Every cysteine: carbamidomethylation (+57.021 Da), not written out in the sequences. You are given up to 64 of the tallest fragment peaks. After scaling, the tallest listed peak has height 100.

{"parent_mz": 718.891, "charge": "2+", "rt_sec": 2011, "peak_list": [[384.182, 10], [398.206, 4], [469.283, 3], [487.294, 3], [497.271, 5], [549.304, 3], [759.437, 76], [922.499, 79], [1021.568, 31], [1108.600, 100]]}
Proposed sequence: TGGISVYPLTSSVR
ID confidence: 0.90
PTMs: none; Chemical formula: C63H105N17O21; Monoisotopic mass: 1435.7671 Da; Matched intensity: 95%; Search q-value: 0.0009; Neutral mass: 1435.767 Da; Stretches of unproven order: T1-I4, P8-L9, T10-R14
Ion assignments: 549.30 (y5); 759.44 (y7 +PL); 922.50 (y8 +Y); 1021.57 (y9 +V); 1108.60 (y10 +S); 398.21 (b5-H2O); 497.27 (b6-H2O)

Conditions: Derived from Arabidopsis thaliana. Peptides were produced with trypsin as the protease. Data acquired on Q Exactive.